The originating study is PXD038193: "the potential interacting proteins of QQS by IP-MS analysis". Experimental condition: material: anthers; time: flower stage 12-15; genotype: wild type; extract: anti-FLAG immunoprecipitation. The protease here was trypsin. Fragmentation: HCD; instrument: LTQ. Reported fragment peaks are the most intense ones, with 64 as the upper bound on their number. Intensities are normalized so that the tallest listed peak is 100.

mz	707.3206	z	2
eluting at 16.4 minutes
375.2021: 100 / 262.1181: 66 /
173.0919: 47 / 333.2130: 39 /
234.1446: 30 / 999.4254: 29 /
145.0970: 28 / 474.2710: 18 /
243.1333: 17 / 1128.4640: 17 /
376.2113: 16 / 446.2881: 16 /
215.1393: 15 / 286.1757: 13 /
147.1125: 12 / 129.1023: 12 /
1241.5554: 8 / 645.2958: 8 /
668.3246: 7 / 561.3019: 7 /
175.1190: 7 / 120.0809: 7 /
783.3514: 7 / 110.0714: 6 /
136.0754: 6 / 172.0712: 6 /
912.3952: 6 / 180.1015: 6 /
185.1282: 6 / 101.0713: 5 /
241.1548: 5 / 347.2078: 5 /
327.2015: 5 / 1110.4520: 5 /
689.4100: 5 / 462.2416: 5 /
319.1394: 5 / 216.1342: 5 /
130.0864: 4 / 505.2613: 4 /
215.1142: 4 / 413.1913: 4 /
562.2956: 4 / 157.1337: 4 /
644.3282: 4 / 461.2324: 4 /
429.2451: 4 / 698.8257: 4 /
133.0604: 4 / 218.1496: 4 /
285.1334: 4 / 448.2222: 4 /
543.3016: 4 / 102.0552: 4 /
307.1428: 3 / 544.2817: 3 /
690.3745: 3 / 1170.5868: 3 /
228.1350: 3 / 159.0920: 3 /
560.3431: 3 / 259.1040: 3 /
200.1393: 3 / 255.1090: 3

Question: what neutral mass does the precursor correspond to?
1412.627 Da = 2 × (m/z − 1.00728).

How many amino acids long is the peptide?
The peptide is 13 residues long.

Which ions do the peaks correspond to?
147.1125: y1
218.1496: y2
505.2613: y5
668.3246: y6
783.3514: y7
912.3952: y8
999.4254: y9
1128.4640: y10
1241.5554: y11
173.0919: b2
286.1757: b3
129.1023: y1-H2O
130.0864: y1-NH3
200.1393: y2-H2O
1110.4520: y10-H2O
145.0970: a2
102.0552: imm(E)
136.0754: imm(Y)

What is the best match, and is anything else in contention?
1. TALESEDYESAAK - 99%